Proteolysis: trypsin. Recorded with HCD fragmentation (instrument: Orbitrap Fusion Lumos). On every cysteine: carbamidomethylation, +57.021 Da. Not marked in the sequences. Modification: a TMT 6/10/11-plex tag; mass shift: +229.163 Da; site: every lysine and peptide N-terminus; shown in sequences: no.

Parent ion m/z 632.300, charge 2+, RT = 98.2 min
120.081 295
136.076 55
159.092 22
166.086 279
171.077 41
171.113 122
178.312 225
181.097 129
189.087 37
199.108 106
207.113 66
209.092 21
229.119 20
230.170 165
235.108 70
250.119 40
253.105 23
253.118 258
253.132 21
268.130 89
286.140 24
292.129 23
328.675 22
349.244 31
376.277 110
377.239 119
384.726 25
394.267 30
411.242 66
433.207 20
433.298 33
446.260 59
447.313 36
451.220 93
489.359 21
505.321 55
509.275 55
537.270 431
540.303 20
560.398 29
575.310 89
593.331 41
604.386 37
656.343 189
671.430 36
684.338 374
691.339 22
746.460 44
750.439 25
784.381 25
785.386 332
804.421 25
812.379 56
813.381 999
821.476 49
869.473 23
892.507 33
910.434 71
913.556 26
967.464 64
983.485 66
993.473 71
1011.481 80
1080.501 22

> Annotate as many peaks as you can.
- 166.086: y1 +F
- 253.118: y2 +S
- 451.220: y4 +PT
- 377.239: b1 +F
- 537.270: b2 +C
- 684.338: b3 +F
- 813.381: b4 +E
- 910.434: b5 +P
- 1011.481: b6 +T
- 235.108: y2-H2O
- 433.207: y4-H2O
- 993.473: b6-H2O
- 1080.501: b7-H2O
- 349.244: a1
- 509.275: a2
- 656.343: a3
- 785.386: a4
- 983.485: a6
- 171.077: internal-TS-H2O
- 171.113: internal-PT-CO
- 181.097: internal-PT-H2O
- 189.087: internal-TS
- 199.108: internal-PT
- 268.130: internal-PTS-H2O
- 286.140: internal-PTS
- 120.081: Imm-F
- 230.170: tag ion

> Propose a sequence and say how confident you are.
FCFEPTSF
ID confidence: very strong, 99%

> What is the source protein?
Oxygen-evolving enhancer protein 1-1, chloroplastic (PSBO1, P23321), residues 136 to 143 (not unique: other genes encoding it, 5).